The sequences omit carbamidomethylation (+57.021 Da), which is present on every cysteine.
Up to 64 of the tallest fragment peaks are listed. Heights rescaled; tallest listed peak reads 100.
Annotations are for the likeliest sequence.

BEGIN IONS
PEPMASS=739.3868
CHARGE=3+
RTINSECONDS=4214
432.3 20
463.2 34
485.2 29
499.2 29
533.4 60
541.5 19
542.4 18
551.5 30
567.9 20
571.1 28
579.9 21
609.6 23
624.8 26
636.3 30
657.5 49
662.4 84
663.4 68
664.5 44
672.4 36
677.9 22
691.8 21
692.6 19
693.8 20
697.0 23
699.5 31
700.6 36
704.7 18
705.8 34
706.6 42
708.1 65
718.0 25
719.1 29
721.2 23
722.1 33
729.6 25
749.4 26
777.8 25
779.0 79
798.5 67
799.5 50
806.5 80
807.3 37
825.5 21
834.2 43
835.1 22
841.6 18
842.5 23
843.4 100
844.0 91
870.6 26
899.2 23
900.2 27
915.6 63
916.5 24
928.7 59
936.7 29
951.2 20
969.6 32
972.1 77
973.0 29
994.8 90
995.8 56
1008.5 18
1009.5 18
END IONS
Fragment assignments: 533.4 [y5], 662.4 [y6], 699.5 [y13++], 705.8 [b12++], 749.4 [y7], 777.8 [y14++ or b14++], 806.5 [y8], 807.3 [y8 isotope], 834.2 [y15++], 842.5 [b15++], 915.6 [y16++], 936.7 [b17++], 951.2 [y17++], 969.6 [y9], 994.8 [y18++]
Matches: {"LDSAYIRPLAFYGSEGMGLR": "very strong, 99%"}
Mods: none
Chemical formula: C100H154N26O29S
Calculated monoisotopic mass: 2215.1096 Da
Error: +13.1 ppm
Share of listed intensity explained: 28%
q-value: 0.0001
Measured neutral mass: 2215.139 Da
Stretches of unproven order: L1-D2, I6-R7, P8-F11, G16-M17, G18-R20

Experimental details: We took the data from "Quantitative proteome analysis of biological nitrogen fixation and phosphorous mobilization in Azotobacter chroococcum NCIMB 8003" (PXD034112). Label-free quantitative proteomics of the free-living diazotroph Azotobacter chroococcum grown under nitrogen-fixing (diazotrophic) and/or phosphorus-mobilizing conditions. Cells were sampled at matched growth and consumption rates to compare proteome changes between conditions. The dataset was later reanalysed to test how statistical methods affect functional enrichment. The sample: organism: Azotobacter chroococcum; strain: NCIMB 8003; material: cells. Protein digestion was performed with trypsin. Spectra were acquired by CID fragmentation; the instrument was Orbitrap Fusion. Low-resolution MS/MS; allow 0.5 m/z on fragment masses.